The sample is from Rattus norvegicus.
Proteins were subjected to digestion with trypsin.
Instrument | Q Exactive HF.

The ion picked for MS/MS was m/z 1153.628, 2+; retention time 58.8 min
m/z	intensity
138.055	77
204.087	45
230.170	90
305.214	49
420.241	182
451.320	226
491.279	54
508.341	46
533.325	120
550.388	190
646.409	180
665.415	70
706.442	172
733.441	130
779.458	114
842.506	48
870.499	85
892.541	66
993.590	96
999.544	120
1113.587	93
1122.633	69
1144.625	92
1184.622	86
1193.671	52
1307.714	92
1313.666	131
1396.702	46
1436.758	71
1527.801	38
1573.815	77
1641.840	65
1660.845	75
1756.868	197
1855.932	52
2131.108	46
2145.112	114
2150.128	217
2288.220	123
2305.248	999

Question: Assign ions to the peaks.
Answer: 305.214 (whole tag) | 420.241 (b1) | 451.320 (y1) | 533.325 (b2) | 550.388 (y2) | 646.409 (b3) | 665.415 (y3) | 733.441 (b4) | 779.458 (y4) | 842.506 (a5) | 870.499 (b5) | 892.541 (y5) | 993.590 (y6) | 999.544 (b6) | 1113.587 (b7) | 1122.633 (y7) | 1144.625 (prec-H2O++) | 1184.622 (b8) | 1193.671 (y8) | 1307.714 (y9) | 1313.666 (b9) | 1396.702 (b10-H2O) | 1436.758 (y10) | 1527.801 (b11) | 1573.815 (y11) | 1641.840 (b12) | 1660.845 (y12) | 1756.868 (b13) | 1855.932 (b14)

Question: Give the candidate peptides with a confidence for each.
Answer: [+304.2071]-DLLSHENAETLNDVK[+304.2071]
Posterior probability: 99%

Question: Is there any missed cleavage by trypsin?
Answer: Count: 0.

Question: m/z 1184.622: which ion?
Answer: The annotation at m/z 1184.622 is b8, which stands for the first 8 residues (DLLSHENA), charge 1+.

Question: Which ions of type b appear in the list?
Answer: b1, b2, b3, b4, b5, b6, b7, b8, b9, b11, b12, b13 and b14.

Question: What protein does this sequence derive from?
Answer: Calcium uniporter protein (Mcu, A6K3V1), residues 165 to 179.